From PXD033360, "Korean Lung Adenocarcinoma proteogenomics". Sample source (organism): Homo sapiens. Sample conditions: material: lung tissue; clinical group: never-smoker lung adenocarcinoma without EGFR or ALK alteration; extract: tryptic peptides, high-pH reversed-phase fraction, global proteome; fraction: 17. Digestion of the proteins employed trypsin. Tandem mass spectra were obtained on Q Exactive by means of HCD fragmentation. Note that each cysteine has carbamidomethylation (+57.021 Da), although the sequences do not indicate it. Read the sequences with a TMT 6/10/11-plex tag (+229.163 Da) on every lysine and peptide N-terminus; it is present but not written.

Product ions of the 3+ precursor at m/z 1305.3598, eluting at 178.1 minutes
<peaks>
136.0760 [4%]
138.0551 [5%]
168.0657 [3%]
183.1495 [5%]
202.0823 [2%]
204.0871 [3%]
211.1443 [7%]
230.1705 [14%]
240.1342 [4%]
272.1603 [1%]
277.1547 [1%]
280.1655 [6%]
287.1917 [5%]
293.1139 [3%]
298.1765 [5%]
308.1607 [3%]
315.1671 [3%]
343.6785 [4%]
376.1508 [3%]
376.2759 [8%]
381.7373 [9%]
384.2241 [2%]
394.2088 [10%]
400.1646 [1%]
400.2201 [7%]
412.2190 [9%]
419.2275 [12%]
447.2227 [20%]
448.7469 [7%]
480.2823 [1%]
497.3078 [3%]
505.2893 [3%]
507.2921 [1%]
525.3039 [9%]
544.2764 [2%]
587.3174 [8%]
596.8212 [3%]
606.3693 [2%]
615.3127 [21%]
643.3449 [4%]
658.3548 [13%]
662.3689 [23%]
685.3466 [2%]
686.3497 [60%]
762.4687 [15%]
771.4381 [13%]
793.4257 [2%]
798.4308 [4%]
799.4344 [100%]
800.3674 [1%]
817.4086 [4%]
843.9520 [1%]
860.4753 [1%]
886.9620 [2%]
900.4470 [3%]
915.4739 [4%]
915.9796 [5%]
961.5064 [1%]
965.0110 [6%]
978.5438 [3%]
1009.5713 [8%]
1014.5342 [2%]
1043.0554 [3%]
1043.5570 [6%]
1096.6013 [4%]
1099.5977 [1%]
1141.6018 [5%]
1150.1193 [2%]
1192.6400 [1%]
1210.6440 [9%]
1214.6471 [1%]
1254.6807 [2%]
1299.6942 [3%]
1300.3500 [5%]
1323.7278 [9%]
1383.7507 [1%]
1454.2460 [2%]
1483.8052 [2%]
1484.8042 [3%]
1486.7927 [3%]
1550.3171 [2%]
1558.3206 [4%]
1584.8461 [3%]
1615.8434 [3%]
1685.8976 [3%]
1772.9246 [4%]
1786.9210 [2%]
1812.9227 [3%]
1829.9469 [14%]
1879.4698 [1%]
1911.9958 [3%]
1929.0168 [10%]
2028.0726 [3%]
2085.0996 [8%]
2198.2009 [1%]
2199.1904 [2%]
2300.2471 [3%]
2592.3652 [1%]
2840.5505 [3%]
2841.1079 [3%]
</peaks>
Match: GCPAALPLSNLYETLGVVGSTTTQLYTDRTEK [0.99]
PTMs: only the fixed ones; Molecular formula: C166[13C]8H283N41[15N]2O56S; Calculated mass: 3913.0549 Da; Precursor error: +0.7 ppm; Share of listed intensity explained: 76%; Bond coverage: 27 of 31; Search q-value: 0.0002; Protein's organism: Homo sapiens; Observed mass: 3913.058 Da
Peak labels: {"y1": 376.2759, "y3": 606.3693, "y4": 762.4687, "y4 2+": 381.7373, "y6": 978.5438, "y7": 1141.6018, "y8": 1254.6807, "y10": 1483.8052, "y11": 1584.8461, "y12": 1685.8976, "y13": 1772.9246, "y13 2+": 886.9620, "y14 2+": 915.4739, "y15": 1929.0168, "y15 2+": 965.0110, "y16": 2028.0726, "y16 2+": 1014.5342, "y17 2+": 1043.0554, "y18": 2198.2009, "y18 2+": 1099.5977, "y19 2+": 1150.1193, "y20 2+": 1214.6471, "y26 2+": 1558.3206, "b1": 287.1917, "b2": 447.2227, "b3": 544.2764, "b4": 615.3127, "b5": 686.3497, "b6": 799.4344, "b8": 1009.5713, "b9": 1096.6013, "b10": 1210.6440, "b11": 1323.7278, "b12": 1486.7927, "b13": 1615.8434, "y5-NH3": 860.4753, "y6-NH3": 961.5064, "y15-NH3": 1911.9958, "b10-H2O": 1192.6400, "a2": 419.2275, "a4": 587.3174, "a5": 658.3548, "a6": 771.4381, "precursor-NH3 3+": 1299.6942, "internal-LP-CO": 183.1495, "internal-SN": 202.0823, "internal-LP": 211.1443, "internal-PAA": 240.1342, "internal-TLG": 272.1603, "internal-LY": 277.1547, "internal-PLS-H2O": 280.1655, "internal-YE": 293.1139, "internal-PLS": 298.1765, "internal-LSN": 315.1671, "internal-CPAA": 400.1646, "internal-PLSN": 412.2190, "internal-PLSNL": 525.3039, "Imm-Y": 136.0760, "whole tag": 230.1705, "y14 2+ isotope": 915.9796, "y17 2+ isotope": 1043.5570, "y10 isotope": 1484.8042, "y18 isotope": 2199.1904}